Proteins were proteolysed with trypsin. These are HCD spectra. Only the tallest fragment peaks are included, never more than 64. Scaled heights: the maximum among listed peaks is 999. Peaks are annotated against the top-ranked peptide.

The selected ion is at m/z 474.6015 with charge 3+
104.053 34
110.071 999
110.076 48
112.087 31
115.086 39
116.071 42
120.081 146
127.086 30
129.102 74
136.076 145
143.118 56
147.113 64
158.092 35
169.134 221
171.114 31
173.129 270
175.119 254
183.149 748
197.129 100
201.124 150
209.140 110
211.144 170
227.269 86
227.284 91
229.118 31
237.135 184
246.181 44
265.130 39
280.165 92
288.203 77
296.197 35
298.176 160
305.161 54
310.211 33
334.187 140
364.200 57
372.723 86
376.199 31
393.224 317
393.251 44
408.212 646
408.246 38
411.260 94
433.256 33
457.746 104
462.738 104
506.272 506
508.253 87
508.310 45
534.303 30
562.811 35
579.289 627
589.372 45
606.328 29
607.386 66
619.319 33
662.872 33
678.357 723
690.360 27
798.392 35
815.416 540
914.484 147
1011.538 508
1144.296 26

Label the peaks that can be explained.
[(175.119, "y1 +R"), (393.224, "y3 +AF"), (508.253, "y4 +D"), (579.289, "y5 +A"), (678.357, "y6 +V"), (815.416, "y7 +H"), (408.212, "y7^2"), (914.484, "y8 +V"), (457.746, "y8^2"), (1011.538, "y9 +P"), (506.272, "y9^2"), (562.811, "y10^2 +L"), (606.328, "y11^2 +S"), (662.872, "y12^2 +L"), (211.144, "b2 +PL"), (298.176, "b3 +S"), (411.260, "b4 +L"), (508.310, "b5 +P"), (607.386, "b6 +V"), (372.723, "b7^2 +H"), (158.092, "y1-NH3"), (305.161, "y2-NH3"), (376.199, "y3-NH3"), (798.392, "y7-NH3"), (280.165, "b3-H2O"), (393.251, "b4-H2O"), (589.372, "b6-H2O"), (183.149, "a2"), (143.118, "int VA-CO"), (169.134, "int PV-CO"), (171.114, "int VA"), (173.129, "int LS-CO"), (197.129, "int PV"), (201.124, "int LS"), (209.140, "int VH-CO"), (237.135, "int VH"), (310.211, "int LPV"), (334.187, "int PVH"), (433.256, "int PVHV"), (619.319, "int PVHVAD"), (110.071, "immonium H"), (112.087, "immonium R-NH3"), (120.081, "immonium F")]

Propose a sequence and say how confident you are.
PLSLPVHVADAFR
ID confidence: 99%

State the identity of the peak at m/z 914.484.
m/z 914.484 is labelled y8, which refers to the last 8 residues (VHVADAFR), charge 1+.

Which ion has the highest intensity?
m/z 110.071 = immonium H; the immonium ion of histidine.